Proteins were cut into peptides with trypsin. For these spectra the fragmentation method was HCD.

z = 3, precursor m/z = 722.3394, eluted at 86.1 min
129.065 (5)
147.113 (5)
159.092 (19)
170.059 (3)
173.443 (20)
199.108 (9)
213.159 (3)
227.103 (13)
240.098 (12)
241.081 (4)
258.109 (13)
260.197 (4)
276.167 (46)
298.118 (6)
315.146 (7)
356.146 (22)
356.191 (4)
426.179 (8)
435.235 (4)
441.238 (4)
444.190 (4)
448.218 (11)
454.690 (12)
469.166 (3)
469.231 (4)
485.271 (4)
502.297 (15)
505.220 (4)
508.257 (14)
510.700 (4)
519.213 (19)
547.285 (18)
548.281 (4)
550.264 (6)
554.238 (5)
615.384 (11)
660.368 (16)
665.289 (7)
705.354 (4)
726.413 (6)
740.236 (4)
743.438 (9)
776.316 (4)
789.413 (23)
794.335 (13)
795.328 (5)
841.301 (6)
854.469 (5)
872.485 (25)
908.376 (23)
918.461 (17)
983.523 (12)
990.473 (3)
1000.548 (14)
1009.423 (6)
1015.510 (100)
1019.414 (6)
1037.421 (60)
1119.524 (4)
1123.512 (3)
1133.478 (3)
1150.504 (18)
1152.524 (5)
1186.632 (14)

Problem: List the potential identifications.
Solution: PVTHDDENEIPEEIVGDTR
Est. probability: 99%

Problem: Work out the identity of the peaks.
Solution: 199.108 is internal PE-CO, 213.159 is internal IV, 227.103 is internal PE, 276.167 is y2, 356.146 is internal PEE, 435.235 is b4, 448.218 is y4, 454.690 is b8++, 469.166 is internal THDD, 469.231 is internal EIPE, 508.257 is y9++, 510.700 is b9-NH3++, 519.213 is b9++, 547.285 is y5, 550.264 is b5, 660.368 is y6, 665.289 is b6, 776.316 is b7-H2O, 789.413 is y7, 794.335 is b7, 908.376 is b8, 918.461 is y8, 1009.423 is a9, 1015.510 is y9, 1019.414 is b9-H2O, 1037.421 is b9, 1133.478 is b10-NH3, 1150.504 is b10

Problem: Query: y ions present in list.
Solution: y2, y4, y5, y6, y7, y8 and y9.

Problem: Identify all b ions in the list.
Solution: b4, b5, b6, b7, b8, b9 and b10.

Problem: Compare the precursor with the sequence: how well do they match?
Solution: m/z calculated: 722.3379. Resulting error: +2.0 ppm.